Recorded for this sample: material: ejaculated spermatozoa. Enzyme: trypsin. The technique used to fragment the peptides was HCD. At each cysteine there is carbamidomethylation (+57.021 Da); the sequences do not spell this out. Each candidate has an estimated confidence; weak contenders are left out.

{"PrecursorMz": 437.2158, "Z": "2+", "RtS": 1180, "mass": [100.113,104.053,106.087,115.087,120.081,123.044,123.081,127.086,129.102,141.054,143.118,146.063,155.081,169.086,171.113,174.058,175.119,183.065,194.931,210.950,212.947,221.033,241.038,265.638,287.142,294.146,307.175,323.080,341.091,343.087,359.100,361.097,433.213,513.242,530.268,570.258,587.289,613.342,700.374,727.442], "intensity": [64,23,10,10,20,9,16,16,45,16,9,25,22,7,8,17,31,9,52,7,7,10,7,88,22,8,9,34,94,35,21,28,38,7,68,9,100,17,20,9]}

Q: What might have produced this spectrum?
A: (ac)-MLGPGSNR
Confidence: 0.99
Close rivals: none in contention

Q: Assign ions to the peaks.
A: 104.053 imm(M) | 127.086 internal GP-CO | 143.118 internal LG-CO | 146.063 a1 | 155.081 internal GP | 171.113 internal LG | 174.058 b1 | 175.119 y1 | 265.638 y5++ | 287.142 b2 | 294.146 y6++ | 433.213 y4 | 513.242 y5-NH3 | 530.268 y5 | 570.258 y6-NH3 | 587.289 y6 | 700.374 y7

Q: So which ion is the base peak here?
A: Assignment for m/z 587.289: y6, i.e. the last 6 residues (GPGSNR), charge 1+.

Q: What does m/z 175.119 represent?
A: The peak at m/z 175.119 belongs to y1, i.e. the last residue (R), charge 1+.

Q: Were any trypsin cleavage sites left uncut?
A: It has none.